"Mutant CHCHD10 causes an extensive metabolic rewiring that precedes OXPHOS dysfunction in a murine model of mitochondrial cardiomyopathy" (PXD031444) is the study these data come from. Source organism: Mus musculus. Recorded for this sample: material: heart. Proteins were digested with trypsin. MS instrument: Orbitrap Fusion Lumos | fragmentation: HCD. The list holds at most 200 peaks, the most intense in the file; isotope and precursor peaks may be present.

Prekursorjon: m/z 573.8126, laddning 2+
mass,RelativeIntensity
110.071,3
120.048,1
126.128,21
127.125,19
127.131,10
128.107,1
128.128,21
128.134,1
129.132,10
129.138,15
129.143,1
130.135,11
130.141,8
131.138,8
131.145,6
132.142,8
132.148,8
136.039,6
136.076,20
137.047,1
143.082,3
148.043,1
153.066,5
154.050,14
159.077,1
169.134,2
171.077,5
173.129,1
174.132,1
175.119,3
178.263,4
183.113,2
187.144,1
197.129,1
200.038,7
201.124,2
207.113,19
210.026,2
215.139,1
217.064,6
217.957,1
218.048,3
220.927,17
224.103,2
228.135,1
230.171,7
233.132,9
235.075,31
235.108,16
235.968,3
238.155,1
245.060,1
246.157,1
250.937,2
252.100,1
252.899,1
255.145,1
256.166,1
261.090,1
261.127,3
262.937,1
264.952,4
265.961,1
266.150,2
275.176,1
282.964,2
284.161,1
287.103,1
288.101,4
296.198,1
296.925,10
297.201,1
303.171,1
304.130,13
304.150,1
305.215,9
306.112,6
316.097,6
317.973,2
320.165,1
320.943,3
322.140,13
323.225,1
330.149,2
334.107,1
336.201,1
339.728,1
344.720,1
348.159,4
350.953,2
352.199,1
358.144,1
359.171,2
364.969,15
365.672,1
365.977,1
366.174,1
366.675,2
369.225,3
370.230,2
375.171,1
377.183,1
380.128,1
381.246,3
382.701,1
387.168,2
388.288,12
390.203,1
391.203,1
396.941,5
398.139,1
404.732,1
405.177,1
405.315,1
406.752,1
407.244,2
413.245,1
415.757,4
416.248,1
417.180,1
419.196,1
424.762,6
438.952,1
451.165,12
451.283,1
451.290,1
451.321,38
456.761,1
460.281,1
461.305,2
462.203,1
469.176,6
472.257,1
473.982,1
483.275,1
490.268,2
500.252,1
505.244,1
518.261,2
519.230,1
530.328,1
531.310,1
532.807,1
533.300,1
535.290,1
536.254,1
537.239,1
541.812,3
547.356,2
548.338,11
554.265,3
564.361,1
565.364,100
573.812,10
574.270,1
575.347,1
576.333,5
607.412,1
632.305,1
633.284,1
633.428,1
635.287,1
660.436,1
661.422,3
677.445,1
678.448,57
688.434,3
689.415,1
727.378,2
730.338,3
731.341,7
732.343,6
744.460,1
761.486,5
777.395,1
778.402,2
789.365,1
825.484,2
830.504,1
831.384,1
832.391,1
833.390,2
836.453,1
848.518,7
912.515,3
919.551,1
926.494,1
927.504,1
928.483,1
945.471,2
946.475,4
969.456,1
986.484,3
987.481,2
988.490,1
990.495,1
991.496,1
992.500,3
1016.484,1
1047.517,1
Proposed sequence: YASM[Oxidation]INK[TMTpro]
Match confidence: very high
Theoretical neutral mass: 1145.6075 Da | Precursor mass error: +2.7 ppm | Share of listed intensity explained: 66% | Backbone bonds with an ion: 5 of 6 | Protein match: NADH dehydrogenase [ubiquinone] 1 alpha subcomplex subunit 3 (Ndufa3, Q9CQ91) | Taxon: Mus musculus | Observed mass: 1145.611 Da
Annotation: 126.128 [reporter], 127.125 [reporter], 127.131 [reporter], 128.128 [reporter], 128.134 [reporter], 129.132 [reporter], 129.138 [reporter], 129.143 [reporter], 130.135 [reporter], 130.141 [reporter], 131.138 [reporter], 131.145 [reporter], 132.142 [reporter], 132.148 [reporter], 136.076 [imm(Y)], 159.077 [int(AS)], 207.113 [a2], 217.064 [int(SM[Oxidation]-18)], 228.135 [int(IN)], 233.132 [int(M[Oxidation]I-28)], 235.075 [int(SM[Oxidation])], 235.108 [b2], 261.127 [int(M[Oxidation]I)], 288.101 [int(ASM[Oxidation]-18)], 304.130 [b3-18], 305.215 [tag ion], 306.112 [int(ASM[Oxidation])], 322.140 [b3], 330.149 [int(SM[Oxidation]I-18)], 348.159 [int(SM[Oxidation]I)], 375.171 [int(M[Oxidation]IN)], 381.246 [y4-64^2], 404.732 [y4-17^2], 405.177 [b4-64], 413.245 [y4^2], 419.196 [int(ASM[Oxidation]I)], 424.762 [y5-64^2], 451.165 [b4-18], 451.321 [y1], 456.761 [y5^2], 462.203 [int(SM[Oxidation]IN)], 469.176 [b4], 483.275 [y6-18^2], 518.261 [b5-64], 541.812 [parent-64^2], 547.356 [y2-18], 548.338 [y2-17], 565.364 [y2], 573.812 [parent^2], 632.305 [b6-64], 660.436 [y3-18], 661.422 [y3-17], 678.448 [y3], 761.486 [y4-64], 825.484 [y4], 848.518 [y5-64], 912.515 [y5], 919.551 [y6-64]